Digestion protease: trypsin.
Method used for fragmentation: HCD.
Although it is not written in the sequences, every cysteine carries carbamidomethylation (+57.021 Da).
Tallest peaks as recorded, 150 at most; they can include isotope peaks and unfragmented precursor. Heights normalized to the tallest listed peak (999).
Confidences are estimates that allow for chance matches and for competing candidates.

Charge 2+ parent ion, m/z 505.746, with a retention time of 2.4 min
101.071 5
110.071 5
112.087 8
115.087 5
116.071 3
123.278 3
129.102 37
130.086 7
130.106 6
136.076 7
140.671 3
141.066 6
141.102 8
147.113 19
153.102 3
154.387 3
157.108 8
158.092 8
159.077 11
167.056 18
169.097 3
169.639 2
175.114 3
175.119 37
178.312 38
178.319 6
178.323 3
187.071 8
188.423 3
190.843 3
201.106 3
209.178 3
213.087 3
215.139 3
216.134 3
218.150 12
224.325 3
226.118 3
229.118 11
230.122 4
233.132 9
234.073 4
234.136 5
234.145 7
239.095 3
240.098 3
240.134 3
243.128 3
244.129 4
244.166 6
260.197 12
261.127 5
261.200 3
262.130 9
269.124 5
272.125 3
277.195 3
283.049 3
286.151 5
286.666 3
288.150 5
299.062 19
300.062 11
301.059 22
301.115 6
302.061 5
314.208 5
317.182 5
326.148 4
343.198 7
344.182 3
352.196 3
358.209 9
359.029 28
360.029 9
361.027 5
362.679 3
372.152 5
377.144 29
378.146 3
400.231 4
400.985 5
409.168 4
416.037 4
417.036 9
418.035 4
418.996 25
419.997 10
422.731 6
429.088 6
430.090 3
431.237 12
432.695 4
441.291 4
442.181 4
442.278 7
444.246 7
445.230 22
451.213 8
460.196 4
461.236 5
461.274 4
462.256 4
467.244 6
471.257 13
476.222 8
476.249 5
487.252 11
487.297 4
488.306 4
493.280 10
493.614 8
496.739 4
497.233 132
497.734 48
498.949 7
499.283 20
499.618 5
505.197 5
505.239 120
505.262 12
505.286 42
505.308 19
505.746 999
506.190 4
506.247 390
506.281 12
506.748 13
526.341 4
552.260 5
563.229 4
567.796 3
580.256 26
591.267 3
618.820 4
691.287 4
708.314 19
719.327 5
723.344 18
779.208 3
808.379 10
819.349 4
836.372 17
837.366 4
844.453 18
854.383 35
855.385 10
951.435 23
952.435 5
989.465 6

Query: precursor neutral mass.
In daltons, 1009.477, from (m/z − 1.00728) × 2.

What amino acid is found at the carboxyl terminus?
Arginine, R.

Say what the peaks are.
y(1) (175.12), y(3) (431.24), y(5) (723.34), y(6) (854.38), b(2) (288.15), b(3) (451.21), b(4) (580.26), b(5) (708.31), b(6) (836.37), y(1)-H2O (157.11), y(1)-NH3 (158.09), y(2)-NH3 (286.15), b(4)-NH3 (563.23), b(5)-NH3 (691.29), b(6)-NH3 (819.35), a(4) (552.26), a(6) (808.38), precursor-H2O^2 (496.74), precursor-NH3^2 (497.23), precursor^2 (505.75), imm Q (101.07), imm R-NH3 (112.09), imm Y (136.08), precursor-NH3^2 iso1 (497.73), precursor^2 iso1 (506.25), precursor^2 iso2 (506.75), y(6) iso1 (855.39)

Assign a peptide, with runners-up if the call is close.
  RMYEQQR - near certain, 99%

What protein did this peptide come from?
Charged multivesicular body protein 5 (CHMP5, Q9NZZ3), residues 73 to 79.

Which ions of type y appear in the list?
y1, y3, y5 and y6.

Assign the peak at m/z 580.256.
m/z 580.256 is labelled b(4), which refers to the first 4 residues (RMYE), charge 1+.